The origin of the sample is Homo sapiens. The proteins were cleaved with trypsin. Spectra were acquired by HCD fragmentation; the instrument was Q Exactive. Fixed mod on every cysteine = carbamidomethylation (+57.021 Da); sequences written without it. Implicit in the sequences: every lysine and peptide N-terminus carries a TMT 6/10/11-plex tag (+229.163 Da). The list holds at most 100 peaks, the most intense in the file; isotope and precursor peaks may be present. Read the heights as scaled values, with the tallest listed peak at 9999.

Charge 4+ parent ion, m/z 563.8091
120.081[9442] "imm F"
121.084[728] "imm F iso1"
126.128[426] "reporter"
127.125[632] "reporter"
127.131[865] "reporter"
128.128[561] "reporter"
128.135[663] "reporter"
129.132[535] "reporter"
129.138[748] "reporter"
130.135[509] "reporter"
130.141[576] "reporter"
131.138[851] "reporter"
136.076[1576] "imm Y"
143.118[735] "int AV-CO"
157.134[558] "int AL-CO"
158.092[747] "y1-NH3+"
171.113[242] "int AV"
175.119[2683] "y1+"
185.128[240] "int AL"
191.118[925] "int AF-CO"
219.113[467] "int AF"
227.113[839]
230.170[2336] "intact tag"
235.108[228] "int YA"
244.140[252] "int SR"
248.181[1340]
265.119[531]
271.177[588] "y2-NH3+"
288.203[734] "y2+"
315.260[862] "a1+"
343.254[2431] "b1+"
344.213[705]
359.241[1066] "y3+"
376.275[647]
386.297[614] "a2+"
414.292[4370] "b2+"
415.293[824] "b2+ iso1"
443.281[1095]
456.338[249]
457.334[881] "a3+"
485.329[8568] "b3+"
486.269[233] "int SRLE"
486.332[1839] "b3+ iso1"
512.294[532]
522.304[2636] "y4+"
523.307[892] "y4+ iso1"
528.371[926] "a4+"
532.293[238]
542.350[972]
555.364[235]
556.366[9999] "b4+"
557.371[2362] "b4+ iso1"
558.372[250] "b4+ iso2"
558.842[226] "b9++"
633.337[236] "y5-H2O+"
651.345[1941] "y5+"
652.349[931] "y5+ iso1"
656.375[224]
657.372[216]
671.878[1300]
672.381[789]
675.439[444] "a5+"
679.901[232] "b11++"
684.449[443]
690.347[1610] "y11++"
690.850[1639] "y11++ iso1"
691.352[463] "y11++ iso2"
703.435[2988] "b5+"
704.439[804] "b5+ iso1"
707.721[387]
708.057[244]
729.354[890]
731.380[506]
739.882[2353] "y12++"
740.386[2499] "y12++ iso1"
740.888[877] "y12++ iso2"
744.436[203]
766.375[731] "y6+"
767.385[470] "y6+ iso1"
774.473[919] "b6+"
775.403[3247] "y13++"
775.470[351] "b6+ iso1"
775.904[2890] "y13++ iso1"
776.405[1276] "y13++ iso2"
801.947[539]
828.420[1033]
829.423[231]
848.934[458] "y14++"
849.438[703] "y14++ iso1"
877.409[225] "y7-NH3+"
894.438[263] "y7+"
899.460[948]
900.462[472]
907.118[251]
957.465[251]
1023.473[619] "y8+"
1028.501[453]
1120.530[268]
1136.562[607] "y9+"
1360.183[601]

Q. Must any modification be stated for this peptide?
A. No, nothing to report.

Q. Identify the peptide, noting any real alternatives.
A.
* LAAAFAVSRLEQDEYALR: 0.99

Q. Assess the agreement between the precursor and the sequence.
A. By calculation the m/z is 563.8114, which means an error of -4.0 ppm.

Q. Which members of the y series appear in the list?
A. y1, y2, y3, y4, y5, y6, y7, y8, y9, y11, y12, y13 and y14.

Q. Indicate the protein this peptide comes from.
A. Trifunctional enzyme subunit beta, mitochondrial (HADHB, P55084), residues 230 to 247.